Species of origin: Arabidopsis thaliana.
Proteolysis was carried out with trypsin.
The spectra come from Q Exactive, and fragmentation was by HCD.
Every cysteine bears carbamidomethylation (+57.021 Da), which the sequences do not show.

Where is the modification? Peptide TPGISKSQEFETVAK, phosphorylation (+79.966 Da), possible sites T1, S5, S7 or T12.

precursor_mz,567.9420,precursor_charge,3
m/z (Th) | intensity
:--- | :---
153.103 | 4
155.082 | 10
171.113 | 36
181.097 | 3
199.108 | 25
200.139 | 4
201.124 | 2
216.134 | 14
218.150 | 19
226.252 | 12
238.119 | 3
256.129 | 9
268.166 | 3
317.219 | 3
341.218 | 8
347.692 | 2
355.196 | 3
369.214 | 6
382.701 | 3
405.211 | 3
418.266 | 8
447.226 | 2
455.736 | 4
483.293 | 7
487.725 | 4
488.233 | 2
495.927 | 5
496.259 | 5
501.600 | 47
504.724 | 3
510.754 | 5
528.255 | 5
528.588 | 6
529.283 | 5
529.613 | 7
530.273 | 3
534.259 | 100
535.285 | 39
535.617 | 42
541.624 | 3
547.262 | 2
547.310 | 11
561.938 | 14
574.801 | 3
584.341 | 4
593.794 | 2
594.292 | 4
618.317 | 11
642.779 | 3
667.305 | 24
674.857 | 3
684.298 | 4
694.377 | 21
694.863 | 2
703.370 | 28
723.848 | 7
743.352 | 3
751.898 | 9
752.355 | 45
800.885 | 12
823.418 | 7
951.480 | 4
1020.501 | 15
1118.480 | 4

A modification at S7 accounts for b6 at 584.341 and y9 at 1118.480, whereas one at S5 does not. S7 fits y4 at 418.266, y5 at 547.310 and y6 at 694.377; the alternative, T12, fails to. b2 at 199.108, y11++ at 667.305 and y13++ at 752.355: consistent with S7, not with T1. The modified residue is S7: TPGISKS[Phospho]QEFETVAK.

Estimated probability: 99%
Fragment ions:
- 155.082: int. PG
- 171.113: a2
- 181.097: b2-H2O
- 199.108: b2
- 200.139: y2-H2O
- 201.124: y2-NH3
- 216.134: int. SK
- 218.150: y2
- 238.119: b3-H2O
- 256.129: b3
- 268.166: int. PGI
- 317.219: y3
- 341.218: a4
- 347.692: y6++
- 355.196: int. PGIS
- 369.214: b4
- 418.266: y4
- 455.736: b9-H3PO4++
- 483.293: int. PGISK
- 504.724: b9++
- 510.754: y9-H3PO4++
- 534.259: y14+++
- 535.285: precursor-H3PO4+++
- 535.617: precursor-H3PO4+++ M+1
- 547.310: y5
- 561.938: precursor-H2O+++
- 574.801: y10-H3PO4++
- 584.341: b6
- 593.794: b11-H3PO4++
- 618.317: y11-H3PO4++
- 642.779: b11++
- 667.305: y11++
- 674.857: y12-H3PO4++
- 684.298: b12-H2O++
- 694.377: y6
- 703.370: y13-H3PO4++
- 723.848: y12++
- 743.352: y13-H2O++
- 751.898: y14-H3PO4++
- 752.355: y13++
- 800.885: y14++
- 823.418: y7
- 951.480: y8
- 1020.501: y9-H3PO4
- 1118.480: y9